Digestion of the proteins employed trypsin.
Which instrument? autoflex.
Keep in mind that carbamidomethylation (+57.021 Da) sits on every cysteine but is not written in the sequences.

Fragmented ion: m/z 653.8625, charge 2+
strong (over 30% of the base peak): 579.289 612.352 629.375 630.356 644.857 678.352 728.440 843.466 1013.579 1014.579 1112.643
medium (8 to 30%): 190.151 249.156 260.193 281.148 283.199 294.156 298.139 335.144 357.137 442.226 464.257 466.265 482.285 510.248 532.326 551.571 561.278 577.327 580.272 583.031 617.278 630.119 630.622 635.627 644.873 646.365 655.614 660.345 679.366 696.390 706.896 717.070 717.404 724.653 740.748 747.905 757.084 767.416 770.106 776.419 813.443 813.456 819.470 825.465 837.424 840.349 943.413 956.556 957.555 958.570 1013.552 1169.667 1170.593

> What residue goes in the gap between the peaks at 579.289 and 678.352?
Gap of 99.063 observed, consistent with residue mass 99.068 for valine (V).

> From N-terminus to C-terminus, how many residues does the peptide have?
It has 12 residues.

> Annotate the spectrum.
579.289: b6
629.375: y5
728.440: y6
678.352: b7
843.466: y7
1014.579: y9 isotope
1112.643: y10
1013.579: y9
612.352: y5-NH3
644.857: parent-H2O^2
1169.667: y11
294.156: b3
957.555: y8 isotope
532.326: y4
660.345: b7-H2O
956.556: y8
561.278: b6-H2O
464.257: b5
825.465: y7-H2O

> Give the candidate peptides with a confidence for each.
{"HGVGLDVPPIFR": "99%"}